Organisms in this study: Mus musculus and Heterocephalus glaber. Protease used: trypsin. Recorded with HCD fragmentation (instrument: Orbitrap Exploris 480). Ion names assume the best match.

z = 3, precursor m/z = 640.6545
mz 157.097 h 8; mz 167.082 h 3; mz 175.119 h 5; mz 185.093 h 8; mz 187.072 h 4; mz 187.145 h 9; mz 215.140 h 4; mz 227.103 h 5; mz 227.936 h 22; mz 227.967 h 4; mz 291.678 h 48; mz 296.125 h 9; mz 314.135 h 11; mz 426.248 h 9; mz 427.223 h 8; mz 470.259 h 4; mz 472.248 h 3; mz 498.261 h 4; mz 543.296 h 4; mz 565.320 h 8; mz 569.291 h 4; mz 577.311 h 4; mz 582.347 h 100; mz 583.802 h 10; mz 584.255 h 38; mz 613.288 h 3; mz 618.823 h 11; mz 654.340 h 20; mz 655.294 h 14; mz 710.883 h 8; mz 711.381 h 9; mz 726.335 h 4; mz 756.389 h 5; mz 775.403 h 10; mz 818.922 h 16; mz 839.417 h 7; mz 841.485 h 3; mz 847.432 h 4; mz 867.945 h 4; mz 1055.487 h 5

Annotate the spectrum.
175.12 -> y(1) +R; 582.35 -> y(5); 291.68 -> y(5) 2+; 470.26 -> y(8) 2+ +LED; 618.82 -> y(11) 2+ +APE; 654.34 -> y(12) 2+ +A; 710.88 -> y(13) 2+ +L; 775.40 -> y(14) 2+ +E; 818.92 -> y(15) 2+ +S; 187.07 -> b(2) +AD; 613.29 -> b(6); 565.32 -> y(5)-NH3; 157.10 -> internal PS-CO; 167.08 -> internal PS-H2O; 185.09 -> internal PS; 227.10 -> internal PE; 296.13 -> internal PSE-H2O; 314.14 -> internal PSE; 427.22 -> internal PSEL; 498.26 -> internal PSELA; 569.29 -> internal PSELAA; 584.26 -> internal PELED; 711.38 -> y(13) 2+ isotope

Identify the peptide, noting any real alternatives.
1. ADPSELAAPELEDPPRGR: 99%

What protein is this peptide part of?
Calcium uptake protein 3, mitochondrial (Micu3, Q9CTY5, Mus musculus), residues 90 to 107.

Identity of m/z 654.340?
The ion observed at m/z 654.340 is y(12) 2+. It represents the last 12 residues (AAPELEDPPRGR), charge 2+.

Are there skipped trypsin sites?
1 (after R16).